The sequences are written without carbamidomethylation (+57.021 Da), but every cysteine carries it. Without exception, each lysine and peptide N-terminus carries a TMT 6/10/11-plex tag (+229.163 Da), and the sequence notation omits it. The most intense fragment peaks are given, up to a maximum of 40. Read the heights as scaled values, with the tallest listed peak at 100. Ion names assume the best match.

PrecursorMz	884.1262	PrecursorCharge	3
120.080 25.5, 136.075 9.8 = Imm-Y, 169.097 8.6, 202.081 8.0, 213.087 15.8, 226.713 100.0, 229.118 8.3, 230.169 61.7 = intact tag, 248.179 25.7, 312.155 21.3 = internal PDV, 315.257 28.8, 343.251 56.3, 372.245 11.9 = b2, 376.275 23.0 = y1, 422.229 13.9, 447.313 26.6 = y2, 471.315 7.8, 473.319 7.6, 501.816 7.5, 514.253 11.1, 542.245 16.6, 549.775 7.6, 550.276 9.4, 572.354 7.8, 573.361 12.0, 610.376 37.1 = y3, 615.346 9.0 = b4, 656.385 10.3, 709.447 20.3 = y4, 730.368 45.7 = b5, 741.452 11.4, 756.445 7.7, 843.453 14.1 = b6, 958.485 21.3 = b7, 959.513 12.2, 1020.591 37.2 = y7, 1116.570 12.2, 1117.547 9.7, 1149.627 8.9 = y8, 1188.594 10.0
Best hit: AAGWDLDSAANSIEPDVVYAK
Probability correct: 99%
Alternatives: none in contention
Formula: C113[13C]8H186N26[15N]2O38
Monoisotopic mass: 2649.3692 Da
Share of listed intensity explained: 43%

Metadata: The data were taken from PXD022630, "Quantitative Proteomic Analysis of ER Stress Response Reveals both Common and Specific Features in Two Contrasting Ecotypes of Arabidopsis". The origin of the sample is Arabidopsis thaliana. The protein sample was treated with trypsin for digestion. Fragmentation by HCD; spectra measured on Q Exactive.